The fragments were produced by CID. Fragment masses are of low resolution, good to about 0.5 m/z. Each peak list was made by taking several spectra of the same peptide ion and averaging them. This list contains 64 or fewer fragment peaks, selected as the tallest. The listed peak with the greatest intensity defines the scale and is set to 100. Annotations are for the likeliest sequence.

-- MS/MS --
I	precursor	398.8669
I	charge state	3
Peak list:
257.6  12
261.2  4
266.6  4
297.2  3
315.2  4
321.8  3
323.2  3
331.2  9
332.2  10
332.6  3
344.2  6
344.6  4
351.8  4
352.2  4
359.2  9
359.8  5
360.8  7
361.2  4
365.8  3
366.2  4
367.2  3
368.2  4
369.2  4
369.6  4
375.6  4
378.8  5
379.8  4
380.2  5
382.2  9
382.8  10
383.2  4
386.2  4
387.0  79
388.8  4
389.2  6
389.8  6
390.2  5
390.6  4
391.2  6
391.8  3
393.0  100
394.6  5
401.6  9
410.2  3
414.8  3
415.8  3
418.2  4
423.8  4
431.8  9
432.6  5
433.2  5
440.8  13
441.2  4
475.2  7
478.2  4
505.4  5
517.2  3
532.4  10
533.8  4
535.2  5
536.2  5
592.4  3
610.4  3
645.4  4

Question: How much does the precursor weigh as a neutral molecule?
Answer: That works out to 1193.579 Da: (m/z − 1.00728) × 3.

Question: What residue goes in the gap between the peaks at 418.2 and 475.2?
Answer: Difference 57.0, in line with glycine (G) (residue mass 57.0).

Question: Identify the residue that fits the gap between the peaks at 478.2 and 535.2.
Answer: The peaks are 57.0 apart, matching glycine (G) with residue mass 57.0.

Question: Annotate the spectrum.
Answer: b4 315.2 | y3 331.2 | b8^2 332.2 | y9^2 359.2 | precursor-H2O^3 393.0 | y4 418.2 | y10-H2O^2 431.8 | y10^2 440.8 | y5 475.2 | b5 478.2 | y6 532.4 | b6 535.2

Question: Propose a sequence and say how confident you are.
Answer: AGSVYGGAGGSGVR
How sure: secure, 99%
Other candidates: none in contention

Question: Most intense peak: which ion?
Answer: The peak at m/z 393.0 is the ion precursor-H2O^3, which here means the whole peptide after loss of water.

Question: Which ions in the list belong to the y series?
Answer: y3, y4, y5, y6, y9 and y10.